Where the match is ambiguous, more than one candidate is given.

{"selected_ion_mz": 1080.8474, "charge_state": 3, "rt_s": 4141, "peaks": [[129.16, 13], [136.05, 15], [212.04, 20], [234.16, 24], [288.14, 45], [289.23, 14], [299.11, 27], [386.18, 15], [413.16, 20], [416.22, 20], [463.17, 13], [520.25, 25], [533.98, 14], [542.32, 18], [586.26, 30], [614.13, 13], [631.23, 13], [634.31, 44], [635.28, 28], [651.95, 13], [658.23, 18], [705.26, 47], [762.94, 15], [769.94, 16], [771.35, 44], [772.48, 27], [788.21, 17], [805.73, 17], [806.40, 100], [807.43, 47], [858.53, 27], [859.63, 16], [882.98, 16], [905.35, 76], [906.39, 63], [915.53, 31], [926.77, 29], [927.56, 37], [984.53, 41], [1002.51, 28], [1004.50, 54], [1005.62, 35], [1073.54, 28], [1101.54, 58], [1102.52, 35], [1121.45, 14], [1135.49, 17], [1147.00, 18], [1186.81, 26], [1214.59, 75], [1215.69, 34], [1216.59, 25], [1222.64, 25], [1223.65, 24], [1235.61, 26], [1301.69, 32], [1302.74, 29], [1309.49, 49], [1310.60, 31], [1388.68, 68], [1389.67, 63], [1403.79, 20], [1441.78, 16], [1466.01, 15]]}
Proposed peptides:
1. RGSDELLSGSVLSSPNSNMSSMVVTANGNDSK (prob. 99%)
PTMs: none
Formula: C129H218N40O53S2
Calculated monoisotopic mass: 3239.5034 Da
Intensity explained: 65%
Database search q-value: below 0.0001
Taxon: Homo sapiens
Order taken from the database: R1-D4, E5-L6, P15-M19, N29-D30, S31-K32
Assignments: 129.16 a1 or y1-H2O | 234.16 y2 | 386.18 b7 2+ | 416.22 b4 | 463.17 y4 | 520.25 y5 | 634.31 y6 | 658.23 b6 | 705.26 y7 | 771.35 b7 | 772.48 b7 iso1 | 806.40 y8 | 807.43 y8 iso1 | 858.53 b8 | 859.63 b8 iso1 | 905.35 y9 | 915.53 b9 | 926.77 y18 2+ | 1002.51 b10 | 1004.50 y10 | 1005.62 y10 iso1 | 1073.54 a11 | 1101.54 b11 | 1102.52 b11 iso1 | 1135.49 y11 | 1214.59 b12 | 1215.69 b12 iso1 | 1222.64 y12 | 1223.65 y12 iso1 | 1235.61 y25 2+ | 1301.69 b13 | 1302.74 b13 iso1 | 1309.49 y13 | 1310.60 y13 iso1 | 1388.68 b14

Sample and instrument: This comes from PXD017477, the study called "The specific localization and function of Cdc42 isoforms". Origin (species): Homo sapiens. Sample details: strain: HEK; material: cell lysate; extract: GFP-Trap immunoprecipitation, on-bead trypsin/LysC digest; time: 2 days after transfection. The enzyme used for digestion was trypsin. These are HCD spectra acquired on Orbitrap Fusion. Low-resolution MS/MS; allow 0.5 m/z on fragment masses.